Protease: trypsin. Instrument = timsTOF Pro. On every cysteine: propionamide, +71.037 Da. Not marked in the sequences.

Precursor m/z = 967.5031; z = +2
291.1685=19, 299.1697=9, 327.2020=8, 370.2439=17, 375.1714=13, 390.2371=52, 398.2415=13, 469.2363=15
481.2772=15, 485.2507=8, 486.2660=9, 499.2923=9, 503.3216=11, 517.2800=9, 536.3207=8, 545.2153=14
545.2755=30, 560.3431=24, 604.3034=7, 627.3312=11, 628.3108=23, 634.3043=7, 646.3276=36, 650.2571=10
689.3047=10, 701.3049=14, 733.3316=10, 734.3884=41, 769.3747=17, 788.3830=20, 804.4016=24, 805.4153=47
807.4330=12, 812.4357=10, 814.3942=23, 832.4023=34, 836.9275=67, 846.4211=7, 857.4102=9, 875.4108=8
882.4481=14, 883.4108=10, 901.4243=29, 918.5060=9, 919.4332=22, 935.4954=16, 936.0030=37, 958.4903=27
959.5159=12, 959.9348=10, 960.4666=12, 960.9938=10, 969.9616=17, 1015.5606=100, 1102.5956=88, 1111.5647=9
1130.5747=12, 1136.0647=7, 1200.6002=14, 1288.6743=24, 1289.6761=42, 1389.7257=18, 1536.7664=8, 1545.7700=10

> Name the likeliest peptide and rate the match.
IGVGAM(ox)TWSPLACGIVSGK - 99%

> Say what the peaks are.
291.1685  y3
327.2020  b4
370.2439  a5
375.1714  internal VGAM(ox)
390.2371  y4
398.2415  b5
481.2772  b6-CH4SO
503.3216  y5
517.2800  a6
545.2755  b6
560.3431  y6
628.3108  b7-H2O
646.3276  b7
734.3884  y7
804.4016  y15++
805.4153  y8
814.3942  b8-H2O
832.4023  b8
882.4481  y17++
901.4243  b9-H2O
918.5060  y9
919.4332  b9
935.4954  p-CH4SO++
958.4903  p-H2O++
1015.5606  y10
1102.5956  y11
1111.5647  b11-H2O
1200.6002  b12
1288.6743  y12
1389.7257  y13
1536.7664  y14

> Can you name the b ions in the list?
b4, b5, b6, b7, b8, b9 and b12.

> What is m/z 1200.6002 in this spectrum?
m/z 1200.6002 is identified as b12, representing the first 12 residues (IGVGAMTWSPLA), charge 1+.

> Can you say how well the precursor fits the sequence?
The mass error is +5.9 ppm, as the calculated m/z is 967.4973.

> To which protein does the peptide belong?
Voltage-gated potassium channel subunit beta-2 (KCNAB2, Q13303), residues 236 to 254.